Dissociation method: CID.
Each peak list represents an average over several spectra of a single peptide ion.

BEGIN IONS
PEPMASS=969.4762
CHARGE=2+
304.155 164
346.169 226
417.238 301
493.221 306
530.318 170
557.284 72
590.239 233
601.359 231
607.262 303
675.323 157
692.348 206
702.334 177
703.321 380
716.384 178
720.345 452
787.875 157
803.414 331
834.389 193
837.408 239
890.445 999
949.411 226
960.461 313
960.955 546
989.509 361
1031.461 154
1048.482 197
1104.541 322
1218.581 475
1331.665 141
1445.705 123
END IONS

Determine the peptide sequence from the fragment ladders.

Given a precursor m/z of 969.4762 and a charge of 2+, the neutral mass equals 1936.938 Da.

For the y series, read from the C-terminus and start from water plus a proton (19.018):
y2 304.155: +285.137 = a gap, perhaps E + R, or V + W
y3 417.238: +113.083 = L/I
y4 530.318: +113.080 = L/I
y5 601.359: +71.041 = A
y6 716.384: +115.025 = D
y7 803.414: +87.030 = S
y8 890.445: +87.031 = S
y9 989.509: +99.064 = V
y10 1104.541: +115.032 = D
y11 1218.581: +114.040 = N
y12 1331.665: +113.084 = L/I
y13 1445.705: +114.040 = N
Last y -> MH+ (whole peptide): 492.24 = an unassigned stretch

b series, N-terminal end first, starting from the mass of a proton (1.007):
b(n) 493.221: +492.214 = an unassigned stretch
b(n) 607.262: +114.041 = N
b(n) 720.345: +113.083 = L/I
b(n) 834.389: +114.044 = N
b(n) 949.411: +115.022 = D
b(n) 1048.482: +99.071 = V

That gives [gap 492.214]NLNDVSSDALL[gap 285.137]; these steps do not settle the rest. L is written for L/I.

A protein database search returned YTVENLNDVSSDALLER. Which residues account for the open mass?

YTVE accounts for the 492.214 gap (calc. 492.222).
ER accounts for the 285.137 gap (calc. 285.144).
Peptide mass: 1936.938 Da (calculated).

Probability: 0.99
Identified fragments: 304.155 -> y2 | 417.238 -> y3 | 530.318 -> y4 | 601.359 -> y5 | 716.384 -> y6 | 803.414 -> y7 | 890.445 -> y8 | 989.509 -> y9 | 1104.541 -> y10 | 1218.581 -> y11 | 1331.665 -> y12 | 1445.705 -> y13 | 787.875 -> y14(2+) | 837.408 -> y15(2+) | 493.221 -> b4 | 607.262 -> b5 | 720.345 -> b6 | 834.389 -> b7 | 949.411 -> b8 | 1048.482 -> b9 | 346.169 -> b3-H2O | 590.239 -> b5-NH3 | 702.334 -> b6-H2O | 703.321 -> b6-NH3 | 1031.461 -> b9-NH3 | 692.348 -> a6 | 960.461 -> precursor-H2O(2+) | 960.955 -> precursor-NH3(2+)